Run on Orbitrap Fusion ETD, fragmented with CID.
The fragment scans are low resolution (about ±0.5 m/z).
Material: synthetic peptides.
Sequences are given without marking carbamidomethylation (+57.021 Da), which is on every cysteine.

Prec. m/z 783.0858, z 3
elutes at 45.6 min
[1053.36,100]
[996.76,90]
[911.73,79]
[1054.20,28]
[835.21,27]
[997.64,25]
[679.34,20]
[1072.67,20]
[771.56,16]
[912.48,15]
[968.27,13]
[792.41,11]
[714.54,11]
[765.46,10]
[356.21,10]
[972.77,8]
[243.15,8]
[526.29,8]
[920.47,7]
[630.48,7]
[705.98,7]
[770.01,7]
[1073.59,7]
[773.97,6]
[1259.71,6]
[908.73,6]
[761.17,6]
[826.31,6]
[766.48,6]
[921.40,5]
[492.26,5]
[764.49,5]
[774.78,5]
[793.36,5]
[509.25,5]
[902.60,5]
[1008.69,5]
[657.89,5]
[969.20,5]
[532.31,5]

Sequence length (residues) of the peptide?
21 residues.

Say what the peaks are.
509.25 (b5-NH3) | 526.29 (b5) | 532.31 (y5) | 630.48 (y11²⁺) | 657.89 (b12²⁺) | 679.34 (y6) | 714.54 (b13²⁺) | 792.41 (y7) | 793.36 (y7 M+1) | 835.21 (b15²⁺) | 908.73 (b16²⁺) | 911.73 (y16²⁺) | 920.47 (y8) | 921.40 (y8 M+1) | 968.27 (y17²⁺) | 972.77 (b17²⁺) | 1053.36 (y19²⁺) | 1072.67 (b19²⁺) | 1259.71 (y11)

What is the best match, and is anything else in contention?
QLGLNPQSHLPELQLFQAEGK
Match confidence: 0.99

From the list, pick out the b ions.
b5, b12, b13, b15, b16, b17 and b19.

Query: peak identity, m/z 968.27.
m/z 968.27 represents y17²⁺, namely the last 17 residues (NPQSHLPELQLFQAEGK), charge 2+.

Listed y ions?
y5, y6, y7, y8, y11, y16, y17 and y19.